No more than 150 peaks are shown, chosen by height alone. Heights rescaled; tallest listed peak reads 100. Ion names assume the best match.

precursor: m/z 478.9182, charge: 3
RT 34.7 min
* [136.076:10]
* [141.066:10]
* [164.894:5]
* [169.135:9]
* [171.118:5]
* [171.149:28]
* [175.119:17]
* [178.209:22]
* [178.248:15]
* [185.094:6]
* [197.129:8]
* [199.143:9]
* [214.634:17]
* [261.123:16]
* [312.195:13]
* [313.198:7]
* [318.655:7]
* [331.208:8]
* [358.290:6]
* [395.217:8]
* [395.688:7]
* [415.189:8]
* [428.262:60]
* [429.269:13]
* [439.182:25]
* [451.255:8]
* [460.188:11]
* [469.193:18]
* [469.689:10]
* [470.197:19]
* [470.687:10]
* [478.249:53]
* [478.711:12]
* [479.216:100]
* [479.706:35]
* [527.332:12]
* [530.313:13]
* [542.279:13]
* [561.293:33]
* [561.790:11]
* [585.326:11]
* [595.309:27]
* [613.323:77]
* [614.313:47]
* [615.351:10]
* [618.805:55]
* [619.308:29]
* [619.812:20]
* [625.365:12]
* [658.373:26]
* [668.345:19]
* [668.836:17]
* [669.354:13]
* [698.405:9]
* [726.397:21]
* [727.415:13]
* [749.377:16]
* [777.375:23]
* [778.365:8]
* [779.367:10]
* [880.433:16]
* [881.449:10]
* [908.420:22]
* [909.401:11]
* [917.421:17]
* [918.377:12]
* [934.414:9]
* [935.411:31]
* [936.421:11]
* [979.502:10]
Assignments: 428.262 = y4 | 618.805 = y12²⁺ | 619.308 = y12²⁺+i | 171.149 = a2 | 658.373 = y6 | 777.375 = b8 | 908.420 = b9 | 619.812 = y12²⁺+2i | 668.345 = y13²⁺ | 214.634 = y4²⁺ | 175.119 = y1 | 749.377 = a8 | 429.269 = y4+i | 527.332 = y5 | 199.143 = b2 | 331.208 = y3 | 313.198 = y3-H2O
Sequences that fit:
1. VVDSGSPIMVPVGR with a sodium ion in place of a proton (+21.982 Da) (unlocalised) (90%)

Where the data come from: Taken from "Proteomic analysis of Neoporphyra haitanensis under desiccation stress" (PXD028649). Taxon: Pyropia haitanensis. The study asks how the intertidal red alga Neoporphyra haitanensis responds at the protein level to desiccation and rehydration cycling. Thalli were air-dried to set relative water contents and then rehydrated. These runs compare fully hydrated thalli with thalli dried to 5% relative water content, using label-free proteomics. Proteins were cut into peptides with trypsin. Which instrument and fragmentation? Orbitrap Fusion Lumos and HCD.